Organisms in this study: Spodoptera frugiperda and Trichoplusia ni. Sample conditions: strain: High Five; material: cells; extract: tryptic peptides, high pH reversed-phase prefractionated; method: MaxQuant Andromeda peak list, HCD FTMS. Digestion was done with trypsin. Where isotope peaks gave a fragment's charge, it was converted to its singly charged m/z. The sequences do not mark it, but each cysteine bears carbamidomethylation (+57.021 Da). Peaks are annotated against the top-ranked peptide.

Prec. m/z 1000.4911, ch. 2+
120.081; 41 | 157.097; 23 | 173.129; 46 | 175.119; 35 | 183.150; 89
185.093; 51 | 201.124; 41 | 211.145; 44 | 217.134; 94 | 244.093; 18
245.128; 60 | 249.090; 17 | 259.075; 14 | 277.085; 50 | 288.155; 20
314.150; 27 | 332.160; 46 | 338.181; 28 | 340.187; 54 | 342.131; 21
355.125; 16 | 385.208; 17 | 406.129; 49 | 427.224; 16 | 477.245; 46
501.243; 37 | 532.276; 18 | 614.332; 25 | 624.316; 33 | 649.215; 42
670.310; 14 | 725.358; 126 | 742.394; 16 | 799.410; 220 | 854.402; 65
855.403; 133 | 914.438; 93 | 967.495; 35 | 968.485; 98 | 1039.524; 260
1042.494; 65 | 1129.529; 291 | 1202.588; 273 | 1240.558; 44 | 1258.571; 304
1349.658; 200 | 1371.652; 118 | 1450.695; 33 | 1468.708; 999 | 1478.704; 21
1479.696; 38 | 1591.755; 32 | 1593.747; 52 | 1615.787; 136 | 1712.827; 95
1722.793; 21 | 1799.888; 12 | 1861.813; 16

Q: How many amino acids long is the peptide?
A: Number of residues: 18.

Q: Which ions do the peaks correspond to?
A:
120.08 imm. F
157.10 int SP-CO
173.13 a2
175.12 y1
183.15 int PI-CO
185.09 int SP
201.12 b2
211.15 int PI
217.13 int PF-CO
244.09 int QD
245.13 int PF
288.16 b3
314.15 int SPF-H2O
332.16 int SPF
338.18 y2
340.19 int PIE
385.21 b4
501.24 y3
532.28 b5
614.33 y4
725.36 y6-NH3
742.39 y6
799.41 y7
914.44 y8
1042.49 y9
1129.53 y10
1240.56 y11-H2O
1371.65 y12
1450.70 y13-H2O
1468.71 y13
1615.79 y14
1712.83 y15

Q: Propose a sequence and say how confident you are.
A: SLSPFPIESQDGGALYYR [99%]